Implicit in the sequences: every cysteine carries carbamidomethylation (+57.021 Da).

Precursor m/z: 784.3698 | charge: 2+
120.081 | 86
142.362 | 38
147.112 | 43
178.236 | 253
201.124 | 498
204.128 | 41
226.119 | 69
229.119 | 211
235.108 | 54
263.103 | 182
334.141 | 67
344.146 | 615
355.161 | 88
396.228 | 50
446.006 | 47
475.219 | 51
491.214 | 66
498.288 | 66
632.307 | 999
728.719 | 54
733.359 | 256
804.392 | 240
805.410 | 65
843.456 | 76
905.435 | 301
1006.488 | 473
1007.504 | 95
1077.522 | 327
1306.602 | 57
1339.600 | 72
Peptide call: DLDFATTATPQEMK [0.99]
Elemental formula: C67H106N16O25S
Share of listed intensity explained: 83%
Cleavages seen: 9 of 13
Fragment assignments:
120.081,imm F
147.112,y1
201.124,a2
226.119,internal PQ
229.119,b2
235.108,internal DF-28
263.103,internal DF
334.141,internal DFA
344.146,b3
355.161,internal PQE
491.214,b4
632.307,y5
733.359,y6
804.392,y7
905.435,y8
1006.488,y9
1077.522,y10

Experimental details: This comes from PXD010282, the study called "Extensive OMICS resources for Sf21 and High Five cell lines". The study's record names Spodoptera frugiperda and Trichoplusia ni. Experimental condition: strain: High Five; material: cells; extract: tryptic peptides, high pH reversed-phase prefractionated; method: MaxQuant Andromeda peak list, HCD FTMS. The proteins had been digested by trypsin. Note that fragments of known charge are reported as if singly charged.